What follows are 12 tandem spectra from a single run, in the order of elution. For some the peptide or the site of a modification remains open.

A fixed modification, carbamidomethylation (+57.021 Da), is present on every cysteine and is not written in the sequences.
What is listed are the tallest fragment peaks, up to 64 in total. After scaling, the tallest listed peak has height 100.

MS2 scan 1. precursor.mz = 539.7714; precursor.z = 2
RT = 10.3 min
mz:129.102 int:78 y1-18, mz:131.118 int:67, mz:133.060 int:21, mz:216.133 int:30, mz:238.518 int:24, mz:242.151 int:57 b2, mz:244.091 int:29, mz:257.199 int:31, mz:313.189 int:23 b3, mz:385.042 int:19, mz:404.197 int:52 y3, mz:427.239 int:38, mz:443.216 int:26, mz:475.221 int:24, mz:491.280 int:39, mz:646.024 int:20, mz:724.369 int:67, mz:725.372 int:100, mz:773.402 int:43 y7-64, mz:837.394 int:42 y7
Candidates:
* LQAM(ox)SKPCK, probability 90%

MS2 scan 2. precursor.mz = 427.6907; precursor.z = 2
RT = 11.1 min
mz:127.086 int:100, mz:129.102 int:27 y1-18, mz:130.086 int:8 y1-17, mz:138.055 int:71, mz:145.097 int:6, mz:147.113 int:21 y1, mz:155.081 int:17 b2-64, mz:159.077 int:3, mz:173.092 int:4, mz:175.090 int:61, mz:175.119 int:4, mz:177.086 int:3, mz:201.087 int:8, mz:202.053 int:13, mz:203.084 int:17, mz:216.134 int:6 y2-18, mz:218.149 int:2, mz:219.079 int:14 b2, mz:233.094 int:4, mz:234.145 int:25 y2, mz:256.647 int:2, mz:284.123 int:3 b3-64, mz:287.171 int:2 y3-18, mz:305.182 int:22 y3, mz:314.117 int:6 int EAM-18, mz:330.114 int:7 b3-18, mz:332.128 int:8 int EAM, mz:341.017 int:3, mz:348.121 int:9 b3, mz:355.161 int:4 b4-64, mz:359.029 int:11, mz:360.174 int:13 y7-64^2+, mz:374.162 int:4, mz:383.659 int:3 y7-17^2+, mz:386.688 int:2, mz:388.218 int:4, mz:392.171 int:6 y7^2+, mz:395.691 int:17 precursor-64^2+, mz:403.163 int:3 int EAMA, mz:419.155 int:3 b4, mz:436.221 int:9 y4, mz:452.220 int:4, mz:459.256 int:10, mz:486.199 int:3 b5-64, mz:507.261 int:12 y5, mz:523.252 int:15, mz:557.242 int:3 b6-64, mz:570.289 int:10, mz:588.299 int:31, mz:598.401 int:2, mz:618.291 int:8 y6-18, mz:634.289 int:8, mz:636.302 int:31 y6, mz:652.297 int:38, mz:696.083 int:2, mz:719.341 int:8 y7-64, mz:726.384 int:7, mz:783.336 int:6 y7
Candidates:
* AM(ox)EAMASK, probability 75%
* AMEAM(ox)ASK, probability 25%

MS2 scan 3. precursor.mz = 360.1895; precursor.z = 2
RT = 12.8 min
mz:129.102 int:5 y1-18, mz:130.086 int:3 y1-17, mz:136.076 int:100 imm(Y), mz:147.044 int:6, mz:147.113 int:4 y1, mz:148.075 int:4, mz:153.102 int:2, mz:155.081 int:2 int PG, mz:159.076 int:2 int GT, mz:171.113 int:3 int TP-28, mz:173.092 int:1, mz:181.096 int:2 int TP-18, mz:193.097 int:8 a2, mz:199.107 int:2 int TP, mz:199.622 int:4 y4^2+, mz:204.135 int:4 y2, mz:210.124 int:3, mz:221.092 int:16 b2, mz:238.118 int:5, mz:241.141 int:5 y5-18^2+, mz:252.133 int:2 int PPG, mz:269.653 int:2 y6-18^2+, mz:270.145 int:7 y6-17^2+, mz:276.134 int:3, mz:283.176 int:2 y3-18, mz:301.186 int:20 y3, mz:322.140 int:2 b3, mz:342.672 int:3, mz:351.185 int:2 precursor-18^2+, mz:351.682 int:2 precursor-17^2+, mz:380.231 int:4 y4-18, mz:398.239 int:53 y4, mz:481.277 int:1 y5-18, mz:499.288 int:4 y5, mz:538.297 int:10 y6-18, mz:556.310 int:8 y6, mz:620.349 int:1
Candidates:
* YGTPPGK, probability 99%

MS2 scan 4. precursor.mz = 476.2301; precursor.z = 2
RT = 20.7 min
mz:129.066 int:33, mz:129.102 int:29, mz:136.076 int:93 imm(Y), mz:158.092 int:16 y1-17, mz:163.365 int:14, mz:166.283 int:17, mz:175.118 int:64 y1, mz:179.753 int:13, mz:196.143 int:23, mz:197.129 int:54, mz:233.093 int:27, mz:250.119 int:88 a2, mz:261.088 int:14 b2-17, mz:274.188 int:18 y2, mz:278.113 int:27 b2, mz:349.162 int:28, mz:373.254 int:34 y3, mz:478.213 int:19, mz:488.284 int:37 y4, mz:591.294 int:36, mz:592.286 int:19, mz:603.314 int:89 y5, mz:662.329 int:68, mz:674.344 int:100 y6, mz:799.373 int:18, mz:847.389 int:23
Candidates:
* NYADDVVR, probability 99%

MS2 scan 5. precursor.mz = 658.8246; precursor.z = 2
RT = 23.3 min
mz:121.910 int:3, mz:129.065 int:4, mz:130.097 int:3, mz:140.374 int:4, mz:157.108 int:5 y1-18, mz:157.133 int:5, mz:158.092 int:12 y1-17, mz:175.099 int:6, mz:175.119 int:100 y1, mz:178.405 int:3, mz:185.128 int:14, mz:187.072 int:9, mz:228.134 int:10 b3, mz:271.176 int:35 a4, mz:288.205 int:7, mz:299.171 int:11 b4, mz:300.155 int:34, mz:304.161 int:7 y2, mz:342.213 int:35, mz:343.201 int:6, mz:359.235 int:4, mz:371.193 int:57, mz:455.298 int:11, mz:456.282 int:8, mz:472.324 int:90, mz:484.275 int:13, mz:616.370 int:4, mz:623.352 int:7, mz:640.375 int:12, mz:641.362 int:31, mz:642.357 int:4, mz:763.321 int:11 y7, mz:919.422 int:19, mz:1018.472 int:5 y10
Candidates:
* VGAAVGVGEGTDER, probability 90%

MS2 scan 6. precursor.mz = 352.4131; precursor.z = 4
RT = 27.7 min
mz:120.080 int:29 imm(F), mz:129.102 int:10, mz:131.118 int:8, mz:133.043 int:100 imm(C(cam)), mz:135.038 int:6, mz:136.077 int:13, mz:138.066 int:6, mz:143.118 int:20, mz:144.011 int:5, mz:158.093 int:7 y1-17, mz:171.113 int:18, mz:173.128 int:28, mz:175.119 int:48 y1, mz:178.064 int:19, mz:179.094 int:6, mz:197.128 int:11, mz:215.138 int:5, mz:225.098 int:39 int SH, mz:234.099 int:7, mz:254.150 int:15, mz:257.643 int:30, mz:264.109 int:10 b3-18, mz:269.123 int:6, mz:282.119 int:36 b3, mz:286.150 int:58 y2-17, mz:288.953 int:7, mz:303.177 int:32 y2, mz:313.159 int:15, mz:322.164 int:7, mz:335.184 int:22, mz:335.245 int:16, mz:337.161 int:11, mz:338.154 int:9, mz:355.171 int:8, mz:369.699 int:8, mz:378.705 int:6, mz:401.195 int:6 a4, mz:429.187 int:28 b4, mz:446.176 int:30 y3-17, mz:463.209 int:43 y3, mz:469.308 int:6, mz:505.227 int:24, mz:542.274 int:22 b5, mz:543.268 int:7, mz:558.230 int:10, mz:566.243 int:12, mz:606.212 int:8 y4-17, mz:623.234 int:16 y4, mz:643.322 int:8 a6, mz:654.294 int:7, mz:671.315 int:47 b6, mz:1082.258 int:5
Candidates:
* GSHFIELCCQR, probability 99%

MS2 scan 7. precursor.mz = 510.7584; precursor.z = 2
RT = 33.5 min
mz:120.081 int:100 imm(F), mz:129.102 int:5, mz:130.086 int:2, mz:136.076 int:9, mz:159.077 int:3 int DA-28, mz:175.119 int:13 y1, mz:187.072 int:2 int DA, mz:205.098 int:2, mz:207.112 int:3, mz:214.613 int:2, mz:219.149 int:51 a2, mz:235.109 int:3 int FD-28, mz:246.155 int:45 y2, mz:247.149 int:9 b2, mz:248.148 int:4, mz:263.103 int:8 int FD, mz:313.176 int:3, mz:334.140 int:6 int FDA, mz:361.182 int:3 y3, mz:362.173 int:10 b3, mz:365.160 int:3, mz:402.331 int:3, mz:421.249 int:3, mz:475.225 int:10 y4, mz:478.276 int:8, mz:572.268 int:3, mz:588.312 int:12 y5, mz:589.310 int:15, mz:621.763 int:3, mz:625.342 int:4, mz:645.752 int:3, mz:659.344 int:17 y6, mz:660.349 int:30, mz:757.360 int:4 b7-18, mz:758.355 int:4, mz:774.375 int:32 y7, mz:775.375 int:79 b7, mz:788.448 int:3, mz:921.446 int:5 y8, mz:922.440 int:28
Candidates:
* VFDALNDAR, probability 99%

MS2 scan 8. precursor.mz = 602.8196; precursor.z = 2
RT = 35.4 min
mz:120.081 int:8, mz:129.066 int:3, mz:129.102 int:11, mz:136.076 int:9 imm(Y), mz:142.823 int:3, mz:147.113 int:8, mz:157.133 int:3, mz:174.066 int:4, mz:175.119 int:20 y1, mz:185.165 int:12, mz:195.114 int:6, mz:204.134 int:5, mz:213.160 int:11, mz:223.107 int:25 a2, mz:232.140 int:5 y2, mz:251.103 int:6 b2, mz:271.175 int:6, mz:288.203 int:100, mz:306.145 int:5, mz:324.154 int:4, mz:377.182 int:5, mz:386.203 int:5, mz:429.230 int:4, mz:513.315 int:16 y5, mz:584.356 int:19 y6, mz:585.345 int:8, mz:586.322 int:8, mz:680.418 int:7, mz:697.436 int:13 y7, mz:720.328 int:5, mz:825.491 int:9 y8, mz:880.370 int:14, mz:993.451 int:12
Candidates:
* SYEQIAPAIGR, probability 99%

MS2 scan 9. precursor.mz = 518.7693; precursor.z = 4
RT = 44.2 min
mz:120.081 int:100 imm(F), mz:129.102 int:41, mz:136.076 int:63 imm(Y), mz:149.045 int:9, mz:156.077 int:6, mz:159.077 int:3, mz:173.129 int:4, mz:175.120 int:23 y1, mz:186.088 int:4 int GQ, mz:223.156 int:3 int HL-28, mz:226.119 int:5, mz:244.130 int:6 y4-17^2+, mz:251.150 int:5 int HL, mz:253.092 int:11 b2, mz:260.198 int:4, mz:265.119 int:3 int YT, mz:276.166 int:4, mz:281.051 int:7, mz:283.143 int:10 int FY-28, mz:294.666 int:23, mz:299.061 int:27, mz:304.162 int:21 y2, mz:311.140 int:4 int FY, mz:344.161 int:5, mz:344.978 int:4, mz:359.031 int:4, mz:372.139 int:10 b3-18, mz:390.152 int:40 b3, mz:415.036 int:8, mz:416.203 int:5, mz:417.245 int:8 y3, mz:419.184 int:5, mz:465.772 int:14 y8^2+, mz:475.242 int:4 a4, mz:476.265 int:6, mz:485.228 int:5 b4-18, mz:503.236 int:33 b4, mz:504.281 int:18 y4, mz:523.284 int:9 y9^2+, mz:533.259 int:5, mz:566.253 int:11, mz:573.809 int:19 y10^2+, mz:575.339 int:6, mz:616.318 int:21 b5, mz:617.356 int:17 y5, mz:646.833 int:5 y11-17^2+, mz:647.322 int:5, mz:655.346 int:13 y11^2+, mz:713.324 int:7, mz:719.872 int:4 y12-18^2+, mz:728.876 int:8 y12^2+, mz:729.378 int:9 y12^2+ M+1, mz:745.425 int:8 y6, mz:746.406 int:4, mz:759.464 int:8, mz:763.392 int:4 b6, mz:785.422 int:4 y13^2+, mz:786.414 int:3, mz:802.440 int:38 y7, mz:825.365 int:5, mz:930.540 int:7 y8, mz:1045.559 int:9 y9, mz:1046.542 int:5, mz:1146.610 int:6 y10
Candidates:
* DHHLIFYTDKGQLSIER, probability 99%

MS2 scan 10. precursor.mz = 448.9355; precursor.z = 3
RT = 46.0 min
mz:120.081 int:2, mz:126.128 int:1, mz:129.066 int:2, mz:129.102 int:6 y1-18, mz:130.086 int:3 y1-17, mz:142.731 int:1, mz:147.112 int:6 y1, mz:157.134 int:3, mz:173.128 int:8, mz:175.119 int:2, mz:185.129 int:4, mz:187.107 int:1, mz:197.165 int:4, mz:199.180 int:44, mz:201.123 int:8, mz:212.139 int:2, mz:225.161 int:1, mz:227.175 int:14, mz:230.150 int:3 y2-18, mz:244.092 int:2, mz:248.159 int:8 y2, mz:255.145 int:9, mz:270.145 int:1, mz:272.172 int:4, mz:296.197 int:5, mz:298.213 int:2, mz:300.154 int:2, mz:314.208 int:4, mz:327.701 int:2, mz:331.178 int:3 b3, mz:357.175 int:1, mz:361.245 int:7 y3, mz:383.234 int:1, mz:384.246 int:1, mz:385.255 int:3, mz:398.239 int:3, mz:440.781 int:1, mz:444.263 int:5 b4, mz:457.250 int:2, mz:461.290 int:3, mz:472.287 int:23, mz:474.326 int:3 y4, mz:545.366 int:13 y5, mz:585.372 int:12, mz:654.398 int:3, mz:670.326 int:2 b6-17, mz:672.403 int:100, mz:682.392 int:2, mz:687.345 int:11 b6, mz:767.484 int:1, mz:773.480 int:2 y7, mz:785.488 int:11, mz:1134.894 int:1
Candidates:
* KAMLQDIAILTK, probability 99%

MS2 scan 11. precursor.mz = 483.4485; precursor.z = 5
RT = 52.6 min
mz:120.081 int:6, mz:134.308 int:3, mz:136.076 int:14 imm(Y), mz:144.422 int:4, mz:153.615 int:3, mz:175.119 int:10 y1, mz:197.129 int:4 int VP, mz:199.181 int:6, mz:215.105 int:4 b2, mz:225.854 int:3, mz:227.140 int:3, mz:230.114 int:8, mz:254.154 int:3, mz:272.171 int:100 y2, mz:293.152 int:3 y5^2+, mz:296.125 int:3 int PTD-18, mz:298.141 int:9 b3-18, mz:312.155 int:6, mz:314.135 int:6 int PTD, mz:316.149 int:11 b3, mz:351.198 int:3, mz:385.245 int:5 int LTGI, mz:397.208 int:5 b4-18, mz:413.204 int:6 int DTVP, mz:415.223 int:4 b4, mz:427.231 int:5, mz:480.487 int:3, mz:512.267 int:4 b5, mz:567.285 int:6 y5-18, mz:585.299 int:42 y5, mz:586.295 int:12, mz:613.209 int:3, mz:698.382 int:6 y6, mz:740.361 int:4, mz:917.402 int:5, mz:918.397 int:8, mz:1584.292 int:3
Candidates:
* VDTVPPLYDSEDLTGIIPTDPR, probability 90%

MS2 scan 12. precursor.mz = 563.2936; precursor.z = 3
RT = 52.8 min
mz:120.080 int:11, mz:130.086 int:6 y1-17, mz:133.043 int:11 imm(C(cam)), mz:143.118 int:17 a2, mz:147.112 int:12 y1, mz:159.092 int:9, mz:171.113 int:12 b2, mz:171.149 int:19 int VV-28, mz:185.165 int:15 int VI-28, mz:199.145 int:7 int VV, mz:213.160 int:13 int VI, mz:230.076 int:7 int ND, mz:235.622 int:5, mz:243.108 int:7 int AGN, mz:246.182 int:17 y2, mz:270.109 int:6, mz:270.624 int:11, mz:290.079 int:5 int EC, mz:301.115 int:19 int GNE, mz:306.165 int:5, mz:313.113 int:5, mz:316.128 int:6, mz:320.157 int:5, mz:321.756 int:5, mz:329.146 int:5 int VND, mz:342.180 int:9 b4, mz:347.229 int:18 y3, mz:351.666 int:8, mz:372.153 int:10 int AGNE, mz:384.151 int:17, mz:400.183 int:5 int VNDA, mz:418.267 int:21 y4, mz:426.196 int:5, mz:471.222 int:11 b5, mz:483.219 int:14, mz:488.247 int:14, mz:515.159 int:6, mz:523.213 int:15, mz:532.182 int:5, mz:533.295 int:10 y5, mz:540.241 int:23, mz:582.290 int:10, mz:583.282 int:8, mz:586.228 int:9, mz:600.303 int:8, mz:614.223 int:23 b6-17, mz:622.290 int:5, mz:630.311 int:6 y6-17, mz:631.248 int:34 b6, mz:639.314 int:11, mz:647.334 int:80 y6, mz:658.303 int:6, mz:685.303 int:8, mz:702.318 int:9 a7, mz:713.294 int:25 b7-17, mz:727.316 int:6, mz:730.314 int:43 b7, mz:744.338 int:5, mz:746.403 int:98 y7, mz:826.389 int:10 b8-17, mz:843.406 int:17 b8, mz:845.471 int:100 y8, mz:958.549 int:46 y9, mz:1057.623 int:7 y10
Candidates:
* VAGNECVIVVNDATVK, probability 99%

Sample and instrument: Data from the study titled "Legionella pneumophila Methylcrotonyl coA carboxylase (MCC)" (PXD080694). Organisms in this study: Legionella pneumophila subsp. pneumophila and Legionella pneumophila subsp. pneumophila str. Philadelphia 1. Conditions of this sample: strain: Philadelphia 1 (ATCC 33152); extract: StrepXT affinity purification, SDS-PAGE gel band. Enzyme used for proteolysis: trypsin. Instrument of acquisition: Orbitrap Exploris 240.